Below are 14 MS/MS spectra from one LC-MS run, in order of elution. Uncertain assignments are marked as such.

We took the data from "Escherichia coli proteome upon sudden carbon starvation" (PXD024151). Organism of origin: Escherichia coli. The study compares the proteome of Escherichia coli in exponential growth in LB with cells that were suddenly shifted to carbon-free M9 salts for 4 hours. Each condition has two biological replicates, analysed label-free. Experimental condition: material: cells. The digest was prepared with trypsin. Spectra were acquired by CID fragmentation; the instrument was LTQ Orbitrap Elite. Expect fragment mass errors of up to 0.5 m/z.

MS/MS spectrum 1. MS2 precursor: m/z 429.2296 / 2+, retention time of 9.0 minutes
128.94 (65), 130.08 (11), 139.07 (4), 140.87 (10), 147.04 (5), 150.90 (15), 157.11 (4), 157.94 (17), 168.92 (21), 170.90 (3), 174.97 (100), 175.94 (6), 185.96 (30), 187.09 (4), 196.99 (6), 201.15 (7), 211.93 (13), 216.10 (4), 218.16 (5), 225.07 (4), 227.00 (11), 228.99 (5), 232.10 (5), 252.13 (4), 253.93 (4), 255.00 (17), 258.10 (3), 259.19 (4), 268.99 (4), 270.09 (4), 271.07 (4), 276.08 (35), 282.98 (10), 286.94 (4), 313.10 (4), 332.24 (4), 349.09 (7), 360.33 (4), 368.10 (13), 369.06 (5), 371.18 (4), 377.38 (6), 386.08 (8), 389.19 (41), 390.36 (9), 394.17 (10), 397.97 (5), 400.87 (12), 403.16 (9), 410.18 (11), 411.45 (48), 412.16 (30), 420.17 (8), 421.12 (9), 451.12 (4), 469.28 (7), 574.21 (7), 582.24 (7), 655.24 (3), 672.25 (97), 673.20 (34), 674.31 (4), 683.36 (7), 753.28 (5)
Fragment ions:
- y1, 174.97
- y6, 672.25
- y3, 389.19
- y2, 276.08
- y6 M+1, 673.20
- b2, 185.96
- b2-NH3, 168.92
- a3, 255.00
- a2 or y1-NH3, 157.94
- y7^2, 400.87
- b3, 282.98
- y3 M+1, 390.36
- precursor-NH3^2, 421.12
- precursor-H2O^2, 420.17
- b7, 683.36
- b6, 582.24
- b5-H2O, 451.12
- y3-H2O, 371.18
- y2-H2O, 258.10
Top candidate: GKN(-17.03)GELTR, probability 70%

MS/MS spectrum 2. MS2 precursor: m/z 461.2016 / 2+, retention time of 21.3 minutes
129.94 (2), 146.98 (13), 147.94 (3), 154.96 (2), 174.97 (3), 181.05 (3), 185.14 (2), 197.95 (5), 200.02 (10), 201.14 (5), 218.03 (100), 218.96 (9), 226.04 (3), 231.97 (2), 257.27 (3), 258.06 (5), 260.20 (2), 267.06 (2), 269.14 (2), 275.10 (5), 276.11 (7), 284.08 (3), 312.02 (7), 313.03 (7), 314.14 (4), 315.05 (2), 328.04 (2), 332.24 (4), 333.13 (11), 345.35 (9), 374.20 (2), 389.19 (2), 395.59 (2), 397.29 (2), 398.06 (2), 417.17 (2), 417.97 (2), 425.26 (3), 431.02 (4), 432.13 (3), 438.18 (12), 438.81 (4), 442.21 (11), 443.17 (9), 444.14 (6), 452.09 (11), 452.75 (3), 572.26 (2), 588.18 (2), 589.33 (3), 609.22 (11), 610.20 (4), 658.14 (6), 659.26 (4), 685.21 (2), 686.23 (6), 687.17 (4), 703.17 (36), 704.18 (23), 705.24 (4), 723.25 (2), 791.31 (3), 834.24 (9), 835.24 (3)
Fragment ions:
- y2, 218.03
- y1, 146.98
- y3, 333.13
- y5, 609.22
- precursor-H2O^2, 452.09
- b4-H2O, 442.21
- y2-H2O, 200.02
- b3, 313.03
- b6-H2O, 686.23
- y5 M+1, 610.20
- b2-H2O, 181.05
- y6, 723.25
Top candidate: N(-17.03)TNFEDAK, probability 70%

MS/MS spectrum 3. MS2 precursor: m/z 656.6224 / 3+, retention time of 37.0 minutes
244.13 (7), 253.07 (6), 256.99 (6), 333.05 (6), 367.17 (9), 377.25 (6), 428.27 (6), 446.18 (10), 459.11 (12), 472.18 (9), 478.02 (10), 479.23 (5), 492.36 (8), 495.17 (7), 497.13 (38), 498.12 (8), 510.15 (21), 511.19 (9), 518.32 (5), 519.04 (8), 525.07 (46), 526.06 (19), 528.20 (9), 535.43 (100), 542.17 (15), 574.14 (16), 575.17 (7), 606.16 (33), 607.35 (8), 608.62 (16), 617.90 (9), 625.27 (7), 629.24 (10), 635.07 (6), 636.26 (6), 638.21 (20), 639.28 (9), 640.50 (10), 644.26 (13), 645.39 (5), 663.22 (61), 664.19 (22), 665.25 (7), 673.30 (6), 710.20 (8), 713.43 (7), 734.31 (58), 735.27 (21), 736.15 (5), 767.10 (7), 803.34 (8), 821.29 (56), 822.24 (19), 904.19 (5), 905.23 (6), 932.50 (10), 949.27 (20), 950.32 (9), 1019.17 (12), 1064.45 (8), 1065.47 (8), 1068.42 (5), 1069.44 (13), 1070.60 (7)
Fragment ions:
- y5, 535.43
- y7, 663.22
- y8, 734.31
- y9, 821.29
- y6, 606.16
- y7 M+1, 664.19
- y8 M+1, 735.27
- b9^2, 510.15
- y10, 949.27
- y9 M+1, 822.24
- b11-H2O^2, 608.62
- b10^2, 574.14
- b4, 542.17
- b12-H2O^2, 644.26
- b9, 1019.17
- y4, 478.02
- b11^2, 617.90
- y10 M+1, 950.32
- y6 M+1, 607.35
- b6, 710.20
- y11, 1064.45
- y9-H2O, 803.34
- b7, 767.10
- b5-H2O, 635.07
Top candidate: C(+57.02)PFHQ(-17.03)GGHDQSAGAGTTTR, probability 70%

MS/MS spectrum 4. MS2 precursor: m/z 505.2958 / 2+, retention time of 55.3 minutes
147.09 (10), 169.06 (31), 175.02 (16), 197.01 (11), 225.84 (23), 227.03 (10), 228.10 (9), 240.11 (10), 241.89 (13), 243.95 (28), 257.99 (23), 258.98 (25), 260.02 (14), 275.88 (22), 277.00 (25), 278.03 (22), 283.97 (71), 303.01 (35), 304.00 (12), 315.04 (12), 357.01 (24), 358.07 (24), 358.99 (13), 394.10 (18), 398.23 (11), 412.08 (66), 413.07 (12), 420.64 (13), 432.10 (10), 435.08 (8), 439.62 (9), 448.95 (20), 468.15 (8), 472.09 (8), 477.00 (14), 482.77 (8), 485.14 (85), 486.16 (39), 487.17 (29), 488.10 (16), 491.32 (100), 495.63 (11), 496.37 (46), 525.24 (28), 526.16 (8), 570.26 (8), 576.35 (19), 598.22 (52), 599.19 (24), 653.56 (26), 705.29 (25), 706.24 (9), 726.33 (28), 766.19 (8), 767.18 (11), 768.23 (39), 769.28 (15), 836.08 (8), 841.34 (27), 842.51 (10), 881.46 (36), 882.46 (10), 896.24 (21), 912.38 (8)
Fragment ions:
- b4, 485.14
- y2, 283.97
- y3, 412.08
- b5, 598.22
- precursor-H2O^2, 496.37
- y6, 768.23
- y7, 881.46
- y4, 525.24
- b6, 726.33
- b3, 357.01
- b5 M+1, 599.19
- y3-H2O, 394.10
- y6 M+1, 769.28
- b2, 241.89
- y3 M+1, 413.07
- y7 M+1, 882.46
- y1, 147.09
- a5, 570.26
- b4-NH3, 468.15
- y4 M+1, 526.16
Top candidate: QLN(+0.98)KLQHK, probability 98%
Backbone bonds with an ion: 7 of 7; Order not shown by the fragments: none

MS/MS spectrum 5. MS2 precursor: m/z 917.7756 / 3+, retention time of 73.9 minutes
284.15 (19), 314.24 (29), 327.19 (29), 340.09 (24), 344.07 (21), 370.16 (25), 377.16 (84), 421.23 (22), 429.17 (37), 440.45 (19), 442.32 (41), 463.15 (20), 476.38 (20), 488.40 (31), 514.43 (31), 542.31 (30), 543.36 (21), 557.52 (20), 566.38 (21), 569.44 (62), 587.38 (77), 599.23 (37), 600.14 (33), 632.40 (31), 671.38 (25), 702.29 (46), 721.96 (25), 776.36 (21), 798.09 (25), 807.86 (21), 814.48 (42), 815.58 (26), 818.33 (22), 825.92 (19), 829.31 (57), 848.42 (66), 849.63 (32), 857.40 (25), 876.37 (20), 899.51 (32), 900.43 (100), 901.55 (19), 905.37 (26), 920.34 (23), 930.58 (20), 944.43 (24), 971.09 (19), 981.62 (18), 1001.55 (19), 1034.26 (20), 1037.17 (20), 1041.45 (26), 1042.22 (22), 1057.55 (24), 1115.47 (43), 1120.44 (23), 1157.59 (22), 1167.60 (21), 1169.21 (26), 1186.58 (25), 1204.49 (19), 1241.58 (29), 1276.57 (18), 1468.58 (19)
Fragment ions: none made
Top candidate: no reliable match

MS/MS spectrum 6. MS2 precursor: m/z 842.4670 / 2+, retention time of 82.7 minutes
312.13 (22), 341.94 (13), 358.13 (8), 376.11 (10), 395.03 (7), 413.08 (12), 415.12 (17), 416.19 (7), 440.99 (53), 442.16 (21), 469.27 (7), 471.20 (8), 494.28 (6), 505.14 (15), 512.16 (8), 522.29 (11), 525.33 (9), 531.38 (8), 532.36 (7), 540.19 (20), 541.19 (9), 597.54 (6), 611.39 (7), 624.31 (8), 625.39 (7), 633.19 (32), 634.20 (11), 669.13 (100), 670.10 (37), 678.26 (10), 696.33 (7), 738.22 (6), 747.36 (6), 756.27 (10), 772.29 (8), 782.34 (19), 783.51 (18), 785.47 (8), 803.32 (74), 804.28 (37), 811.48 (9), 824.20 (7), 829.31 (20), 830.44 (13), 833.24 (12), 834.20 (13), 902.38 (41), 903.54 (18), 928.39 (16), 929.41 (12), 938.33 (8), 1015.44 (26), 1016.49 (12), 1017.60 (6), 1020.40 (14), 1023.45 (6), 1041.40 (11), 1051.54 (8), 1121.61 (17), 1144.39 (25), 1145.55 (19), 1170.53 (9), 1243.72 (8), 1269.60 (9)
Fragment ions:
- b6, 669.13
- y7, 803.32
- b4, 440.99
- y8, 902.38
- y7 M+1, 804.28
- b6 M+1, 670.10
- y5, 633.19
- y9, 1015.44
- y10, 1144.39
- b3, 312.13
- b4 M+1, 442.16
- b5, 540.19
- y10 M+1, 1145.55
- b7, 782.34
- y8 M+1, 903.54
- y4, 505.14
- y9 M+1, 1016.49
- a4, 413.08
- precursor-H2O^2, 833.24
- y5 M+1, 634.20
- y3, 376.11
- b5 M+1, 541.19
- b9, 938.33
- y11, 1243.72
- a5, 512.16
- b10, 1051.54
- a10, 1023.45
Top candidate: (+26.02)-VGEEVEIVGIKETQK, probability 90%
Backbone bonds with an ion: 10 of 14; Order not shown by the fragments: V1-E3, T13-K15

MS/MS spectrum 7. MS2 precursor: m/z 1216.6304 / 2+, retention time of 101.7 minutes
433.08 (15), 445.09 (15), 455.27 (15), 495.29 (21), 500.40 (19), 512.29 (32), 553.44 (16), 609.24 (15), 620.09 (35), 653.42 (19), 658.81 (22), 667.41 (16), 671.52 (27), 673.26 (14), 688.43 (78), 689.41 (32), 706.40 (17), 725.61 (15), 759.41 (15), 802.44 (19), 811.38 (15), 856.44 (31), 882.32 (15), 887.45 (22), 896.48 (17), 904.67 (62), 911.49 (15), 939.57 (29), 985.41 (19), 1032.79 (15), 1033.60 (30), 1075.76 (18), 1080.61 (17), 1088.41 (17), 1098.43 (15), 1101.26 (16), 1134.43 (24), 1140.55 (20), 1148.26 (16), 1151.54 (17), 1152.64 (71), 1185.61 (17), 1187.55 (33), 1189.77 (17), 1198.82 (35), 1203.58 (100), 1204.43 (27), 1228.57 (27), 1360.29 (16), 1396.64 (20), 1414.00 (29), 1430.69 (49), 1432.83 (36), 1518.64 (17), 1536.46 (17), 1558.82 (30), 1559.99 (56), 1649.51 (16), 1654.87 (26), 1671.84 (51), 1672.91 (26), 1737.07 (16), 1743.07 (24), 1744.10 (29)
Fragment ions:
- y11, 1203.58
- y6, 688.43
- y8, 904.67
- y15, 1671.84
- y13, 1430.69
- b9-NH3, 856.44
- y9, 1033.60
- y14, 1558.82
- b12, 1228.57
- y11 M+1, 1204.43
- y15 M+1, 1672.91
- y15-NH3, 1654.87
- y16, 1743.07
- y12^2, 658.81
- y8-NH3, 887.45
- y11-H2O, 1185.61
- y4, 445.09
- b11-NH3, 1098.43
Top candidate: TGNTDSLALQNIGLETDSRGQLK selected as M+1, probability 90%
Backbone bonds with an ion: 10 of 22; Order not shown by the fragments: T1-L7, G13-L14, T16-D17, S18-R19, G20-K23

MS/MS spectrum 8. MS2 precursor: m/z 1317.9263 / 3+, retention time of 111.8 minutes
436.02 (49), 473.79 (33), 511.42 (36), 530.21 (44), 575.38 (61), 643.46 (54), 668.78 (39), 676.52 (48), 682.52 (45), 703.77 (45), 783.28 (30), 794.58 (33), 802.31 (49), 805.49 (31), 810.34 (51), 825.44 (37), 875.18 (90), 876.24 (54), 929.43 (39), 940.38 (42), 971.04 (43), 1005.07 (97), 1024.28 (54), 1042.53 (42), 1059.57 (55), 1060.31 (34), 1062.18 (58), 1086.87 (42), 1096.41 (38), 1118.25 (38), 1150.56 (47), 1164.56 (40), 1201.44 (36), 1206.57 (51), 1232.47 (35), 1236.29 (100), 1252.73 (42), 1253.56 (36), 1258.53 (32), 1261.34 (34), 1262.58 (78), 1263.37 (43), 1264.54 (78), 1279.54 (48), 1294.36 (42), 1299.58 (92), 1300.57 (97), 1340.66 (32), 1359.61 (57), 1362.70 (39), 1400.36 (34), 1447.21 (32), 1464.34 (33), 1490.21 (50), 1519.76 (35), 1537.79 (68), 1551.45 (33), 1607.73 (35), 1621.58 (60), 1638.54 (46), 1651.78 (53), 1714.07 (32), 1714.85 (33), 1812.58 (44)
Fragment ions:
- y19^2, 1005.07
- y5, 575.38
- b10, 1059.57
- b6, 643.46
- b12, 1279.54
- y6, 676.52
- b30^2, 1638.54
- y20^2, 1086.87
Top candidate: GETQINSDLTGYGQWEYNFQGNNSEGADAQTGNKTR selected as M+1, probability 45%; alternatively GETQINSDLTGYGQWEYN(+0.98)FQGNNSEGADAQTGNKTR, probability 15%; alternatively GETQINSDLTGYGQWEYNFQ(+0.98)GNNSEGADAQTGNKTR, probability 10%; alternatively GETQINSDLTGYGQ(+0.98)WEYNFQGNNSEGADAQTGNKTR, probability 5%

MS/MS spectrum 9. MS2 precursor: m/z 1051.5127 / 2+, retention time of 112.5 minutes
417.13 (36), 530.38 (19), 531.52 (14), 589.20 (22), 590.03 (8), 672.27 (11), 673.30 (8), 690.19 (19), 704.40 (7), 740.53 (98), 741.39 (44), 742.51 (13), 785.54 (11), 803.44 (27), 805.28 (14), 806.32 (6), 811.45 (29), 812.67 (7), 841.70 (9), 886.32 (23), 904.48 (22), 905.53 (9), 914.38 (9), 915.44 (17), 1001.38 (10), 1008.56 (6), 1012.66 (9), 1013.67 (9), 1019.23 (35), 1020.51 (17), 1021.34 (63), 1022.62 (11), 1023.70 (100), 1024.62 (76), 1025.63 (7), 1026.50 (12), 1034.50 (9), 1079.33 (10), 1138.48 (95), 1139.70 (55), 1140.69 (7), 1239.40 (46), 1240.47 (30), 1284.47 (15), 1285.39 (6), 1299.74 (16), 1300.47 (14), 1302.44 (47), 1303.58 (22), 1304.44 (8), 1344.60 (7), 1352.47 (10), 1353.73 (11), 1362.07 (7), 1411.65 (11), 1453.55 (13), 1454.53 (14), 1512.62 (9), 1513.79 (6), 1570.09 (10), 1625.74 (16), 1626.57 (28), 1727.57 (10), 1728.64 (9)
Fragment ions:
- y9, 1023.70
- y6, 740.53
- y10, 1138.48
- y9 M+1, 1024.62
- y6 M+1, 741.39
- y3 or b4, 417.13
- y7, 811.45
- b8, 803.44
- b6, 589.20
- b7, 690.19
- y4, 530.38
- b7-H2O, 672.27
- y12, 1411.65
- y13, 1512.62
- b6 M+1, 590.03
- b13-NH3, 1344.60
- y13 M+1, 1513.79
Top candidate: DVTTGDTLC(+57.02)DPDAPIILER selected as M+1, probability 70%

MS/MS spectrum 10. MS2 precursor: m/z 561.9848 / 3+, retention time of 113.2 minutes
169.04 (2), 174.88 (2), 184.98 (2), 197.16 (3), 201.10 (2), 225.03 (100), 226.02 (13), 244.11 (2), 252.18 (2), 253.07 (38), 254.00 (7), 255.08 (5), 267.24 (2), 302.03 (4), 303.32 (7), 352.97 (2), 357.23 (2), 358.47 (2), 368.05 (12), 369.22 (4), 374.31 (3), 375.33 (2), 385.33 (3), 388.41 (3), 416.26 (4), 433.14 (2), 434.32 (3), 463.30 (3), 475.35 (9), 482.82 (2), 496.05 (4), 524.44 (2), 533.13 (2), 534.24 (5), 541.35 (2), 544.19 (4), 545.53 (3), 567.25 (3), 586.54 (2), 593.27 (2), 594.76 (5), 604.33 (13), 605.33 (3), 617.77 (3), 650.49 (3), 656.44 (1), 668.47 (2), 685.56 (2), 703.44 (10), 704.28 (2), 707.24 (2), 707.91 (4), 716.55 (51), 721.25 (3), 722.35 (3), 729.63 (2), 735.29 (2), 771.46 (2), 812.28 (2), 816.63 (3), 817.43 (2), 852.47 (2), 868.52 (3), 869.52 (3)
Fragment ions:
- a2, 225.03
- y13^2, 716.55
- b2, 253.07
- y5, 604.33
- b3, 368.05
- y6, 703.44
- y4, 475.35
- y2, 303.32
- b3 M+1, 369.22
- y7, 816.63
- b5, 567.25
- y3, 374.31
- b8, 868.52
- y3-NH3, 357.23
- y6 M+1, 704.28
Top candidate: (+26.02)-LIDQATAEIVETAKR, probability 85%
Backbone bonds with an ion: 9 of 14; Order not shown by the fragments: L1-I2, Q4-A5, T6-E8, K14-R15

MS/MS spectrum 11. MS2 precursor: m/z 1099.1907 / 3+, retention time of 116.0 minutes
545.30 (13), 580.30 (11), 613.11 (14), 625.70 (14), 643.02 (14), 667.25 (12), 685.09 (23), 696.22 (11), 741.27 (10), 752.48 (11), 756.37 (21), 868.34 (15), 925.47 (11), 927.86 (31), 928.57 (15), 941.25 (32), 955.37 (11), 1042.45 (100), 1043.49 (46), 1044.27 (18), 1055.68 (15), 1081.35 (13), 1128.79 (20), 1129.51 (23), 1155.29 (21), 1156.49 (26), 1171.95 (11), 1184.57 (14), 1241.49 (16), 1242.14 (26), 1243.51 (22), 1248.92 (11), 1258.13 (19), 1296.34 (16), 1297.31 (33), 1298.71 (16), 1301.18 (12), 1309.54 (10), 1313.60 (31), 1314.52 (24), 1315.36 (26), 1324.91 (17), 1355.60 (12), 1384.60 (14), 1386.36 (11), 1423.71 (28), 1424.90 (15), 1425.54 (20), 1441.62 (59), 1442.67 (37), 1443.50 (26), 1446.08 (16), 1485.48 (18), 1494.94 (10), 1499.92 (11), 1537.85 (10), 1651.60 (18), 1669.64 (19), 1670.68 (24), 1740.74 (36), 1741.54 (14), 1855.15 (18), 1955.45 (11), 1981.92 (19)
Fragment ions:
- y9, 1042.45
- y14, 1441.62
- y9 M+1, 1043.49
- y14 M+1, 1442.67
- b17, 1740.74
- y8, 941.25
- b18^2, 927.86
- y12, 1313.60
- b7, 756.37
- y10, 1155.29
- b20, 1981.92
- b13, 1298.71
- b12 or y24^2, 1241.49
- b9, 928.57
- y13, 1384.60
- y6, 667.25
Top candidate: AGHLTYLGDAEIGDNVNIGAGTITC(+57.02)NYDGANK selected as M+1, probability 60%; alternatively AGHLTYLGDAEIGDNVN(+0.98)IGAGTITC(+57.02)NYDGANK, probability 15%; alternatively AGHLTYLGDAEIGDN(+0.98)VNIGAGTITC(+57.02)NYDGANK, probability 10%

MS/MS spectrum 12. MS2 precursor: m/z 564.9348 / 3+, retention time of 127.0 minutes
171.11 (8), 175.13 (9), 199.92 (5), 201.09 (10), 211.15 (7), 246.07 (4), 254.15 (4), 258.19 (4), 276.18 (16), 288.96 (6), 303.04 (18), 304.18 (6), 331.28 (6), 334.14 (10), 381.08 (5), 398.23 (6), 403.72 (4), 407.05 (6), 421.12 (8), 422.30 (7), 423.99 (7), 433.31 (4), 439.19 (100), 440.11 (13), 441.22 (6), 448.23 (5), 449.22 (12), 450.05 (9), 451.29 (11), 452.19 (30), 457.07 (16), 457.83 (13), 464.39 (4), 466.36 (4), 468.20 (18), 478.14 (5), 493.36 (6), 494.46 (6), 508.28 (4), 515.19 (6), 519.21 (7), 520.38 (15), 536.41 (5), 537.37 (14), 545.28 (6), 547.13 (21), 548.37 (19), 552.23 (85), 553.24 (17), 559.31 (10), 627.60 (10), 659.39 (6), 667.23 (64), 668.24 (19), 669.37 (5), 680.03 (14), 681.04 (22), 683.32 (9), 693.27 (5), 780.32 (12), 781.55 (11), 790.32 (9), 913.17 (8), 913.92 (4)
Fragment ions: none made
Top candidate: unidentified

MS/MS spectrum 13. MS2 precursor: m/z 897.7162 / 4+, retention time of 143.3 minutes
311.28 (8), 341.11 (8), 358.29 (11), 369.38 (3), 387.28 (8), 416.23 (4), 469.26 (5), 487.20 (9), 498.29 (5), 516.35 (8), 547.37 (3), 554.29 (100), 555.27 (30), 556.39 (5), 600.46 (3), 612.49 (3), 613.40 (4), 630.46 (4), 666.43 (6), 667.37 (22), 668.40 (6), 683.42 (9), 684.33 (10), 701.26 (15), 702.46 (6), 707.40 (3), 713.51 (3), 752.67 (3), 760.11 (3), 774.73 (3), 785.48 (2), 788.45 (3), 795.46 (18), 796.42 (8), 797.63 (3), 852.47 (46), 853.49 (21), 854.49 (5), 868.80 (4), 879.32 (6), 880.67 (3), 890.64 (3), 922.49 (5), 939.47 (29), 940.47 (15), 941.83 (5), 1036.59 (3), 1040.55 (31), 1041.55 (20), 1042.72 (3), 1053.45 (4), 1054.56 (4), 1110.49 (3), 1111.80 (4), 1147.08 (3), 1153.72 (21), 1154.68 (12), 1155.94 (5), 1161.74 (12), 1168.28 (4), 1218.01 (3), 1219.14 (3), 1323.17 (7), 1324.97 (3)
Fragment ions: none made
Top candidate: unassigned

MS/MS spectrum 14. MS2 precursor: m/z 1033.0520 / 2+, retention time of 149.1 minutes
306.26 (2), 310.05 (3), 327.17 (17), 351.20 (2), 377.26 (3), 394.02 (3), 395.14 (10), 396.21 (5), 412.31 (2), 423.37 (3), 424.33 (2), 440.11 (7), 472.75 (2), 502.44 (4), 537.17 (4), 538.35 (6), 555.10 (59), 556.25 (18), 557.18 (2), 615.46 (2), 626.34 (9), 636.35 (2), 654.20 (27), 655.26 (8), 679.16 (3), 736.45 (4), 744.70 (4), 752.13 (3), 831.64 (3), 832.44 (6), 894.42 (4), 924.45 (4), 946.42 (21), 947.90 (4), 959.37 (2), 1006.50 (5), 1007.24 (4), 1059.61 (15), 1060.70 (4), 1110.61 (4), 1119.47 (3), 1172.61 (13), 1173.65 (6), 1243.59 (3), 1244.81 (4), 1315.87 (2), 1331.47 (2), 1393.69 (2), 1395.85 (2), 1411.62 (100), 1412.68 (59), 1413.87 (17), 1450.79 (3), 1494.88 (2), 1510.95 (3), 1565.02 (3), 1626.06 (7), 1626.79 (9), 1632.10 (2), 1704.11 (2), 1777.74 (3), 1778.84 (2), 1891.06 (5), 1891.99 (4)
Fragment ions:
- y13, 1411.62
- b5, 555.10
- y13 M+1, 1412.68
- b6, 654.20
- y8, 946.42
- b5 M+1, 556.25
- b3, 327.17
- y9, 1059.61
- y10, 1172.61
- a6, 626.34
- b6 M+1, 655.26
- b4, 440.11
- y10 M+1, 1173.65
- b5-NH3, 538.35
- b10, 1006.50
- b18, 1891.06
- b5-H2O, 537.17
- y4, 502.44
- b18 M+1, 1891.99
- y9 M+1, 1060.70
- b3-NH3, 310.05
- y11, 1243.59
- y7, 831.64
- b14, 1450.79
- b11, 1119.47
- y14, 1510.95
- b17, 1777.74
- y13-H2O, 1393.69
- y5, 615.46
- b17 M+1, 1778.84
- a4, 412.31
- b6-H2O, 636.35
Top candidate: (+26.02)-ANDIDVPAALIDSEIDVLR, probability 90%
Backbone bonds with an ion: 13 of 18; Order not shown by the fragments: A1-D3, P7-A8, S13-E14, D16-V17